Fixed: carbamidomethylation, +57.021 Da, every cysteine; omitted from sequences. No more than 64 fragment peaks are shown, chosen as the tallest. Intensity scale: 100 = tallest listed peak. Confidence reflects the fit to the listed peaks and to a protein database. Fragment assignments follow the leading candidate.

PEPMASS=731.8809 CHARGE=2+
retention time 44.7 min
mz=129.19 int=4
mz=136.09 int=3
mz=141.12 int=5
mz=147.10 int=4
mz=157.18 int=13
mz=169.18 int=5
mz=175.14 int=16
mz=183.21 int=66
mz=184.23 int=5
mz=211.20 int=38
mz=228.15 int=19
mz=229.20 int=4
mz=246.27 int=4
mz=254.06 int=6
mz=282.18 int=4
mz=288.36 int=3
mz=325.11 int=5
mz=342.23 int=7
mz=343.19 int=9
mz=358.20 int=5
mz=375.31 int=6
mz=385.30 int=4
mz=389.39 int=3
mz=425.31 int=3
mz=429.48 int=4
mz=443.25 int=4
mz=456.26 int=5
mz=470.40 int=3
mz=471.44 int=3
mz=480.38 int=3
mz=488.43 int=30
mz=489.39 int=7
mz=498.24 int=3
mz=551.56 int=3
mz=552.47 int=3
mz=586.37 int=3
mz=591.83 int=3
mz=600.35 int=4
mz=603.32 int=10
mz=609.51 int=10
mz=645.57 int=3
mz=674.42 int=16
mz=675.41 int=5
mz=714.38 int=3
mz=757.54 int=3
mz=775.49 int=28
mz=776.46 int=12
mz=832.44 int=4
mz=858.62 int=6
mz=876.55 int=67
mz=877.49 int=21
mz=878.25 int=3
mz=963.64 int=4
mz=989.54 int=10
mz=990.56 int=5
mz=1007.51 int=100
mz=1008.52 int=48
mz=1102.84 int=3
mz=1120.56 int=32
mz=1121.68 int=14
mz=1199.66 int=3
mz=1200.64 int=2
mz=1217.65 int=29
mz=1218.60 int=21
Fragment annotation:
| m/z | ion |
|---|---|
| 1007.51 | y9 |
| 876.55 | y8 |
| 1008.52 | y9 M+1 |
| 1120.56 | y10 |
| 488.43 | y4 |
| 1217.65 | y11 |
| 775.49 | y7 |
| 1218.60 | y11 M+1 |
| 877.49 | y8 M+1 |
| 228.15 | b3-H2O |
| 175.14 | b2 or y1 |
| 674.42 | y6 |
| 1121.68 | y10 M+1 |
| 157.18 | y1-H2O or b2-H2O |
| 776.46 | y7 M+1 |
| 989.54 | y9-H2O |
| 609.51 | y11^2 |
| 603.32 | y5 |
| 343.19 | b4 |
| 489.39 | y4 M+1 |
| 375.31 | y3 |
| 675.41 | y6 M+1 |
| 325.11 | b4-H2O |
| 456.26 | b5 |
| 358.20 | y3-NH3 |
| 832.44 | a9 |
| 246.27 | b3 |
| 147.10 | a2 |
| 288.36 | y2 |
| 586.37 | y5-NH3 |
| 1199.66 | y11-H2O |
| 757.54 | y7-H2O |
| 470.40 | y4-H2O |
Best hit: SSAPIMTTADLSLR, 0.99
Explained intensity: 72% | Bonds covered: 10 of 13

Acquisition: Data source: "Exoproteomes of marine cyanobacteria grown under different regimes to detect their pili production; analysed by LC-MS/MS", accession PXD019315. The sample was obtained from Synechococcus sp. Culture supernatants filtered (0.22 µm) and TCA-precipitated; cell pellets in LDS buffer; short SDS-PAGE, in-gel trypsin digestion; nanoLC (Ultimate 3000) Orbitrap Fusion MS/MS; MaxQuant LFQ. Sample conditions: strain: WH7803; genotype: wild type; medium: ASW medium. For digestion, trypsin was used. Instrument and fragmentation method: Orbitrap Fusion, HCD. Fragment masses are of low resolution, good to about 0.5 m/z.